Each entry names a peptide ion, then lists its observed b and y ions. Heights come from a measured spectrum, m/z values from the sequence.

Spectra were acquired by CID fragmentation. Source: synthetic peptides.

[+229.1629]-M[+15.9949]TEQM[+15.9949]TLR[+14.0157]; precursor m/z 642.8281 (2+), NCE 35
189.135 25 y1
275.655 1 y4²⁺
302.219 24 y2
377.206 42 b1
403.266 20 y3
404.205 3 y6²⁺
454.729 5 y7²⁺
478.253 19 b2
550.302 24 y4
607.296 97 b3
678.360 100 y5
735.354 33 b4
807.403 51 y6
882.390 20 b5
908.451 83 y7
983.438 35 b6
1096.522 93 b7

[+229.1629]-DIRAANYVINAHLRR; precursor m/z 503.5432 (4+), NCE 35
175.119 1 y1
345.197 23 b1
435.753 3 b6²⁺
489.801 1 y8²⁺
517.285 1 b7²⁺
556.325 100 y14³⁺
566.819 2 b8²⁺
613.018 6 b14³⁺
623.361 1 b9²⁺
628.355 1 y10²⁺
680.383 2 b10²⁺
699.392 3 y12²⁺
715.901 2 b11²⁺

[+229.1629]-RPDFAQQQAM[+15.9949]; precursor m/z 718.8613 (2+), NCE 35
237.090 3 y2
365.149 2 y3
386.271 15 b1
472.761 3 b6²⁺
493.208 3 y4
536.790 10 b7²⁺
598.351 70 b3
600.820 48 b8²⁺
621.266 3 y5
636.338 100 b9²⁺
692.303 3 y6
745.419 7 b4
816.457 8 b5
839.372 23 y7
944.515 13 b6
1051.451 11 y9
1072.574 11 b7
1200.632 6 b8
1271.669 8 b9